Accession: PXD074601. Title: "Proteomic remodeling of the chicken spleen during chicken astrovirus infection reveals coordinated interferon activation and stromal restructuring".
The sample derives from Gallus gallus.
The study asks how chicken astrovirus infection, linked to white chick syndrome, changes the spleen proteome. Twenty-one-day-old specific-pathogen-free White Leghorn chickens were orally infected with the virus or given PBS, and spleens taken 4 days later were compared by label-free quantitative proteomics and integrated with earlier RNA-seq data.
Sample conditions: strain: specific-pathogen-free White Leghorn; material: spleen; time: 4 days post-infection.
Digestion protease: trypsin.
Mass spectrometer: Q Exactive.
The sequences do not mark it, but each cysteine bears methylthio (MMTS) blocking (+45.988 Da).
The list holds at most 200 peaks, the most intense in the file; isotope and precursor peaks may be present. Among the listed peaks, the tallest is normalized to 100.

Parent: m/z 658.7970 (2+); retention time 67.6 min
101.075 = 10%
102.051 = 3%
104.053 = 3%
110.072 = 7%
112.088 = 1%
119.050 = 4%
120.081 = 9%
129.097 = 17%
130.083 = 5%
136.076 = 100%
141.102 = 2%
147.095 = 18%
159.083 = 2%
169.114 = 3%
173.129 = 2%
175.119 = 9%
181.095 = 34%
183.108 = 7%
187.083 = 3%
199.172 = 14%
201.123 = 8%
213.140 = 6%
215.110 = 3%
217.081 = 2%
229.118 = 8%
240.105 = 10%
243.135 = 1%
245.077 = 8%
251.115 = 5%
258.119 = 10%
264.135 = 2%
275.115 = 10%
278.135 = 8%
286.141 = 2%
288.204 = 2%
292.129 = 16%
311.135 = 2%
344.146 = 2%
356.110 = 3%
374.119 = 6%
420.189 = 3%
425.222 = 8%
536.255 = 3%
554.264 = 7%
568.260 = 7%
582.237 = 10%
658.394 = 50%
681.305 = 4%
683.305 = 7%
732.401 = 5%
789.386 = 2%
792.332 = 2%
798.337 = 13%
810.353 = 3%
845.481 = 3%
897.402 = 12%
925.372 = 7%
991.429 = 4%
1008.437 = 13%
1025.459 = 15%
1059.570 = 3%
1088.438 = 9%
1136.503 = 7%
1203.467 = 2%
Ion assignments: 425.222 y3 +FMK | 554.264 y4 +E | 683.305 y5 +E | 798.337 y6 +D | 897.402 y7 +V | 1025.459 y8 +Q | 292.129 b2 +YQ | 420.189 b3 +Q | 536.255 y4-H2O | 1008.437 y8-NH3 | 1136.503 y9-NH3 | 568.260 y9-H2O++ | 264.135 a2 | 217.081 internal-DE-CO | 245.077 internal-DE | 344.146 internal-VDE | 356.110 internal-DEE-H2O | 374.119 internal-DEE | 104.053 imm M | 120.081 imm F | 136.076 imm Y
Top hit: YQQVDEEFMK (prob. 0.99)
Formula: C58H85N13O20S
Theoretical neutral mass: 1315.5755 Da
Mass error: +3.0 ppm
Intensity explained: 43%
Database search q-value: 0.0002
Source protein: Platelet-derived growth factor receptor beta (PDGFRB, A0A8V0YZE5)
Protein's organism: Gallus gallus
Order taken from the database: Y1-Q2, F8-K10